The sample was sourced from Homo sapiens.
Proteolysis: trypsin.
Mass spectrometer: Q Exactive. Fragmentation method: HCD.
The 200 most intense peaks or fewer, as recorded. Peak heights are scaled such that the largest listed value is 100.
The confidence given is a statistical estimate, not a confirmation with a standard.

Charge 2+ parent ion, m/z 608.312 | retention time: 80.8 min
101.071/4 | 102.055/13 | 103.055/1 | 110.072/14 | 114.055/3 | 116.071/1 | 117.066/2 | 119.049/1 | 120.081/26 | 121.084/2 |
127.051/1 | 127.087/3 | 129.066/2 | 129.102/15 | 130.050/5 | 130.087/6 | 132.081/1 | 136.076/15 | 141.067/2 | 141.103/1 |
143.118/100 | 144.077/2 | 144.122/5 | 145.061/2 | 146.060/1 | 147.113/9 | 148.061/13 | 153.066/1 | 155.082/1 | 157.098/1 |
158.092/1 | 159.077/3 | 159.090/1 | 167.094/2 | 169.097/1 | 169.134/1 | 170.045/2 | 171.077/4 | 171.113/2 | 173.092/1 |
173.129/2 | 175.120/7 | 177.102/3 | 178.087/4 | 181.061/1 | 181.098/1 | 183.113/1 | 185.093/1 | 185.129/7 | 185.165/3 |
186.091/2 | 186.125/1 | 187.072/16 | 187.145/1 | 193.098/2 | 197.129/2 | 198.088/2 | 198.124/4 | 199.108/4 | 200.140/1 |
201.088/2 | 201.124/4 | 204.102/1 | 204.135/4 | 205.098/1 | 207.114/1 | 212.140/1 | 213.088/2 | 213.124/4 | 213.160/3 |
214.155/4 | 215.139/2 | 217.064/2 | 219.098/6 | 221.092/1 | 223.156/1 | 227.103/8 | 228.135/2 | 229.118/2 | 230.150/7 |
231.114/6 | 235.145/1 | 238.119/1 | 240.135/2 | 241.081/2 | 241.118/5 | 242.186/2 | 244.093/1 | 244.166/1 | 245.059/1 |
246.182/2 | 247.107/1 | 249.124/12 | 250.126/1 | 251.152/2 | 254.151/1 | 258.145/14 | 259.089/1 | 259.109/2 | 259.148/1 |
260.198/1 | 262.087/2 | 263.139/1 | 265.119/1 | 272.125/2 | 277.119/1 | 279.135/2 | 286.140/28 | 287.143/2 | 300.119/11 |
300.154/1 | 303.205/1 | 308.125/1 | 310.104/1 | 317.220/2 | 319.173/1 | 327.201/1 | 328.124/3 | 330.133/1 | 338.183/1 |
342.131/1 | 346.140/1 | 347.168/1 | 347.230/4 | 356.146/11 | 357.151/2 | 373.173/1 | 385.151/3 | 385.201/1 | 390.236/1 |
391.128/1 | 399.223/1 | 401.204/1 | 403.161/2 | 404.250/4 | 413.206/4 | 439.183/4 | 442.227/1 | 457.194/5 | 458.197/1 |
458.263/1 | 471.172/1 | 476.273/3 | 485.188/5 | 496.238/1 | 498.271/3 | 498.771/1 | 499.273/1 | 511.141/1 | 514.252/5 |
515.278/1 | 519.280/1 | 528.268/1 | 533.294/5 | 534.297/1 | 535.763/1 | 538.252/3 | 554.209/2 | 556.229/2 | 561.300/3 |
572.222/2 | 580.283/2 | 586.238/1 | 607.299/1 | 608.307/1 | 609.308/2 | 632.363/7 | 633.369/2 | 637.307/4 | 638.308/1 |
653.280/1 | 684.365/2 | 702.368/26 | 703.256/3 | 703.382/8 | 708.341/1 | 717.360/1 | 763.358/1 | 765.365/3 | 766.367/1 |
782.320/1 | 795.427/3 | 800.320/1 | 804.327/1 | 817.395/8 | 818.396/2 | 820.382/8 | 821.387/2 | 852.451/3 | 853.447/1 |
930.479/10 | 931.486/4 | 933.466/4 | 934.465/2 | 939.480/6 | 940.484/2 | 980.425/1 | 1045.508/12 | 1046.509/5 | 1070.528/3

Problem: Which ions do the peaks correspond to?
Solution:
102.055 → immonium E
129.102 → y(1)-H2O
130.087 → y(1)-NH3
143.118 → a(1)
144.122 → a(1) iso1
147.113 → y(1)
171.113 → b(1)
246.182 → y(2)
258.145 → a(2)
259.148 → a(2) iso1
286.140 → b(2)
287.143 → b(2) iso1
342.131 → int. DPE
347.230 → y(3)
356.146 → int. PEE
357.151 → int. PEE iso1
399.223 → b(3)
457.194 → int. PEET
458.197 → int. PEET iso1
458.263 → y(4)-H2O
471.172 → int. DPEE
476.273 → y(4)
496.238 → b(4)-H2O
514.252 → b(4)
608.307 → parent 2+
684.365 → y(6)-H2O
702.368 → y(6)
817.395 → y(7)
818.396 → y(7) iso1
930.479 → y(8)
931.486 → y(8) iso1
1045.508 → y(9)
1046.509 → y(9) iso1

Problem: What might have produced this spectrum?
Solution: [Carbamidomethyl]-IDIDPEETVK (probable)

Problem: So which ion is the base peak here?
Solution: Ion a(1) is the peak at m/z 143.118: the first residue (I), charge 1+, minus CO.